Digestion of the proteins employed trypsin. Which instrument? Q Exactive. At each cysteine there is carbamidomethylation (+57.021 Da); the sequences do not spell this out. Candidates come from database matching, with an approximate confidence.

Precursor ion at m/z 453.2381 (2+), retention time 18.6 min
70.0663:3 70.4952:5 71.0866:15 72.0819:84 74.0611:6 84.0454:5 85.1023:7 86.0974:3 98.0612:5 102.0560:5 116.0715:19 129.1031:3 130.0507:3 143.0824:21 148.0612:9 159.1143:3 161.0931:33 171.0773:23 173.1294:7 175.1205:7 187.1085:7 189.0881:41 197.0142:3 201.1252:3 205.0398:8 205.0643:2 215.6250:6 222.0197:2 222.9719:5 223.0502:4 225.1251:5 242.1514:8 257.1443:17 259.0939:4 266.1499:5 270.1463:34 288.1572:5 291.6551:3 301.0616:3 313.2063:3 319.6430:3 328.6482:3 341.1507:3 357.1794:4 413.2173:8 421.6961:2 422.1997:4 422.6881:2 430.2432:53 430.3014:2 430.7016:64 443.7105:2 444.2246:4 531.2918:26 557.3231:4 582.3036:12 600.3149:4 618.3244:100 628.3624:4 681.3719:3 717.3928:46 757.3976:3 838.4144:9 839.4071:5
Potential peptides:
- STVSTPASR	99%
PTMs: none
Calculated mass: 904.4614 Da
Precursor error: +0.3 ppm
Intensity explained: 65%
Labelled peaks: {"175.1205": "y(1)", "430.2432": "y(4)", "215.6250": "y(4) 2+", "531.2918": "y(5)", "266.1499": "y(5) 2+", "618.3244": "y(6)", "717.3928": "y(7)", "189.0881": "b(2)", "288.1572": "b(3)", "413.2173": "y(4)-NH3", "257.1443": "y(5)-H2O 2+", "600.3149": "y(6)-H2O", "171.0773": "b(2)-H2O", "270.1463": "b(3)-H2O", "357.1794": "b(4)-H2O", "161.0931": "a(2)", "159.1143": "internal VS-CO", "173.1294": "internal TV-CO", "187.1085": "internal VS", "201.1252": "internal TV", "70.0663": "immonium P", "72.0819": "immonium V", "74.0611": "immonium T"}